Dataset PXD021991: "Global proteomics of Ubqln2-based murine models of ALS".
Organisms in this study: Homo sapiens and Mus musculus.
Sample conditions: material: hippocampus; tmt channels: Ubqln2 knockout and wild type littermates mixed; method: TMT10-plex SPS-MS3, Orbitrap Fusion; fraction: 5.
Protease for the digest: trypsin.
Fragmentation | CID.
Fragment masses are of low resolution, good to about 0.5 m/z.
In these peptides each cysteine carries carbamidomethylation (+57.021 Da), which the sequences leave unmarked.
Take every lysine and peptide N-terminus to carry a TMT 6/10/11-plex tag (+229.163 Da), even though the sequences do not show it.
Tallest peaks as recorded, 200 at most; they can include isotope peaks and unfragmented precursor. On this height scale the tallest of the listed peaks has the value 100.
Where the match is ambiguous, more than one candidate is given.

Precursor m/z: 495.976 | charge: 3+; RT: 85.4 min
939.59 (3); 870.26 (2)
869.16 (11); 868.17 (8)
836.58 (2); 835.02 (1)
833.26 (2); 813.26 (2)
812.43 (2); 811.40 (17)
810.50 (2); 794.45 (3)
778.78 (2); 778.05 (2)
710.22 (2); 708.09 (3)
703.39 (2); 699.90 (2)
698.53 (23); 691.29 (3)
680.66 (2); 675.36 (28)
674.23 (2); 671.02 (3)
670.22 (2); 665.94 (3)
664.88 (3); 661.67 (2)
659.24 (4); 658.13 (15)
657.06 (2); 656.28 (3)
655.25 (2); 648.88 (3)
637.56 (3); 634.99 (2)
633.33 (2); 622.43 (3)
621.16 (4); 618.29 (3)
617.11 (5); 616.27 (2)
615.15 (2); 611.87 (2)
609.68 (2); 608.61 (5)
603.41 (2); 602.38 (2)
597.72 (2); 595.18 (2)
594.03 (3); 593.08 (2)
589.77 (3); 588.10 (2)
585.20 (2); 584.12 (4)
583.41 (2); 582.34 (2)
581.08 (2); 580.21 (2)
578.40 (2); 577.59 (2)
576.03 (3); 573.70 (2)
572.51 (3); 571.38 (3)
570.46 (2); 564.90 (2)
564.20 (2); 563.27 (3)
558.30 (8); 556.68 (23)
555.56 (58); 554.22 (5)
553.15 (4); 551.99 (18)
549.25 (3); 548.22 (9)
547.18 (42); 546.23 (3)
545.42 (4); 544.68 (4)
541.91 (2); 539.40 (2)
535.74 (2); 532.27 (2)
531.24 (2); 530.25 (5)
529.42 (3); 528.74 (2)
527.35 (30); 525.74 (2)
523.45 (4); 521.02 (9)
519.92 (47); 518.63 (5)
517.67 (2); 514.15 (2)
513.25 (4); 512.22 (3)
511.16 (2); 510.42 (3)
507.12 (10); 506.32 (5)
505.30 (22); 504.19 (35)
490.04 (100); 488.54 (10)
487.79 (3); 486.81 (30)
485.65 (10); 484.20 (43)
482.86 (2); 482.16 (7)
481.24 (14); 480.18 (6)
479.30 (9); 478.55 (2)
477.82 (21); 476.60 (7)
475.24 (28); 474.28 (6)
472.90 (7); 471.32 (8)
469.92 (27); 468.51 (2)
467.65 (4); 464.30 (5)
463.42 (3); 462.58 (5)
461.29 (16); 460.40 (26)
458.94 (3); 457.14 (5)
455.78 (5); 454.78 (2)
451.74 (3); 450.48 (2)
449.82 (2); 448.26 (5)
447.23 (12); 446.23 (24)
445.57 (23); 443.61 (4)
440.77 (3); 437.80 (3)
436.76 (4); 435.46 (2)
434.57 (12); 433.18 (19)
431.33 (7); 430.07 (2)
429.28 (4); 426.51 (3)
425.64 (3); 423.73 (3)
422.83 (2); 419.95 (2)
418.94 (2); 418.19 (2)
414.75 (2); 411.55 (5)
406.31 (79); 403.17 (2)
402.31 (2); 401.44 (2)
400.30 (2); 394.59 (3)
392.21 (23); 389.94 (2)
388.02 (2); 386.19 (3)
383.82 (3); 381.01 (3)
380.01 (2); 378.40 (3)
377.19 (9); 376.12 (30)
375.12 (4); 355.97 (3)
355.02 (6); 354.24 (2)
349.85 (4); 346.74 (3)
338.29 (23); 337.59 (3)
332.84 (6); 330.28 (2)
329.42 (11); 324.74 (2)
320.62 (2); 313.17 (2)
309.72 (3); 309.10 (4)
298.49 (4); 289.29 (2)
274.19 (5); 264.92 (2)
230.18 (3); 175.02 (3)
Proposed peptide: LIQNIQNGK
Confidence: 0.99
Formula: C60[13C]8H118N16[15N]2O18
Bonds covered: 5 of 8
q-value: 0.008
Protein: Protein misato homolog 1 (Msto1, Q2YDW2)
Residues: 135-143
Neutral mass: 1484.906 Da
Residues whose order the peaks leave open: L1-N4
Assigned peaks:
376.12  y1
433.18  y2
547.18  y3
675.36  y4
338.29  y4^2
698.53  b4
811.40  b5
406.31  b5^2
527.35  b7^2
555.56  b8^2
490.04  precursor-18^3
377.19  y1 isotope
548.22  y3 isotope
812.43  b5 isotope